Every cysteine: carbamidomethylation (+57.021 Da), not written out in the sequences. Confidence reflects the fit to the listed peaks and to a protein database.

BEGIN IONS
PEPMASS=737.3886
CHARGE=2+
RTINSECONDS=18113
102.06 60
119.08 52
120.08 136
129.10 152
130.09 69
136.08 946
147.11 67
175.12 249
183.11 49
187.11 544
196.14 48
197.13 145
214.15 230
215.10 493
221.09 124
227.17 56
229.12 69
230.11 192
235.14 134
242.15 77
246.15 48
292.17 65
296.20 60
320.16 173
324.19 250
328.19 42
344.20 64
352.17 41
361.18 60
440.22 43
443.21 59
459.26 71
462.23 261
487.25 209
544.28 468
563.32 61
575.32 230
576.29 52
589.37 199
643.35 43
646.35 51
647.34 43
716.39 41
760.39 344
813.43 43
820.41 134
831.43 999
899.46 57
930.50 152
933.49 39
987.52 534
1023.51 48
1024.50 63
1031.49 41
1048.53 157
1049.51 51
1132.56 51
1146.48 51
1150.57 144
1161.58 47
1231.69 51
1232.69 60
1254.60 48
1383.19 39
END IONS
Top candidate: (-17.03)-QIVYGVANAITGER (confidence 99%)
Mods: cyclisation to pyroglutamate on the N-terminus
Chemical formula: C65H104N18O21
Theoretical neutral mass: 1472.7623 Da
Backbone bonds with an ion: 10 of 13
Protein match: Enoyl reductase (ER) domain-containing protein (TRIADDRAFT_13142, B3S5H8)
Residues: 233-246
Measured neutral mass: 1472.763 Da
Fragment matches: 831.43 y8 | 136.08 imm(Y) | 987.52 y10 | 544.28 b5 | 760.39 y7 | 462.23 y4 | 324.19 b3 | 175.12 y1 | 575.32 y5 | 487.25 b4 | 320.16 internal VYG | 930.50 y9 | 197.13 a2 | 1150.57 y11 | 221.09 internal YG | 459.26 a4 | 102.06 imm(E) | 361.18 y3 | 296.20 a3 | 899.46 b9 | 1132.56 y11-H2O | 646.35 y6 | 813.43 y8-H2O | 643.35 b6

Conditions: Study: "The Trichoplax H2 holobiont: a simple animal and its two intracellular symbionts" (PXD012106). Organism of origin: Trichoplax sp. H2. Experimental condition: material: whole animals. Digestion protease: trypsin. MS2 spectra: HCD, acquired on Q Exactive.